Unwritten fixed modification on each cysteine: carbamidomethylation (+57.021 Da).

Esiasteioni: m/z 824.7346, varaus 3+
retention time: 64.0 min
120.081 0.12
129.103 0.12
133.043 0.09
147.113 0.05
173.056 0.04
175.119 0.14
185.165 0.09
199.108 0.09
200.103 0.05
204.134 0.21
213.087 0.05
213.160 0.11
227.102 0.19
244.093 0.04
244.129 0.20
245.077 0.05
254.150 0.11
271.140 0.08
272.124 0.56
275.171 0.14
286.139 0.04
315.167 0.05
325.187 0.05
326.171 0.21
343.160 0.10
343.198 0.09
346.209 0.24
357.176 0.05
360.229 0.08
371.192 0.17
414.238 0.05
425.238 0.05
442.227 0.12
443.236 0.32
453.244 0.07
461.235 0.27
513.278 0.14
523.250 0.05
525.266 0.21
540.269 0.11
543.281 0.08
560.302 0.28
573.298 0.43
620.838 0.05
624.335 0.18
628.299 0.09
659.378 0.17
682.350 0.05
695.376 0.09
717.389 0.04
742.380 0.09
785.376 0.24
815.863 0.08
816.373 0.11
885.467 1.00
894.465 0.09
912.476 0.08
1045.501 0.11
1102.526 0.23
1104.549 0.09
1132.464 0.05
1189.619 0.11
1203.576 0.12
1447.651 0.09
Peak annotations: 147.113 -> y(1)+ +K, 204.134 -> y(2)+ +G, 275.171 -> y(3)+ +A, 346.209 -> y(4)+ +A, 461.235 -> y(5)+ +D, 560.302 -> y(6)+ +V, 659.378 -> y(7)+ +V, 885.467 -> y(9)+ +PE, 443.236 -> y(9)++, 1045.501 -> y(10)+ +C, 523.250 -> y(10)++, 1102.526 -> y(11)+ +G, 1203.576 -> y(12)+ +T, 1447.651 -> y(14)+ +DE, 816.373 -> y(16)++ +AL, 173.056 -> b(2)+ +DG, 272.124 -> b(3)+ +V, 371.192 -> b(4)+ +V, 442.227 -> b(5)+ +A, 543.281 -> b(6)+ +T, 912.476 -> b(11)+, 129.103 -> y(1)-H2O+, 525.266 -> b(6)-H2O+, 624.335 -> b(7)-H2O+, 695.376 -> b(8)-H2O+, 894.465 -> b(11)-H2O+, 244.129 -> a(3)+, 343.198 -> a(4)+, 414.238 -> a(5)+, 199.108 -> internal PE-CO, 200.103 -> internal AAG, 227.102 -> internal PE, 245.077 -> internal DE, 271.140 -> internal AAGA, 286.139 -> internal VDA, 326.171 -> internal PEV, 357.176 -> internal GALD, 425.238 -> internal PEVV, 540.269 -> internal PEVVD, 133.043 -> C(cam) immonium
Interpretation: DGVVATVAAGALDETGCPEVVDAAGK
Confidence in the match: secure
Other contenders: none
Modifications: only the fixed ones
Calculated monoisotopic mass: 2471.1850 Da
Explained intensity: 72%
Order not fixed by the main ion series: D1-G2, V7-G10, D13-E14, P18-E19

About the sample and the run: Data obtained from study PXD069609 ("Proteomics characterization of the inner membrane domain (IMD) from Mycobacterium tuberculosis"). Organism: Mycobacterium tuberculosis TBR27. Recorded for this sample: material: inner membrane domain fraction; medium: Middlebrook 7H9 with OADC. The proteins had been digested by trypsin. Spectra were acquired on Q Exactive.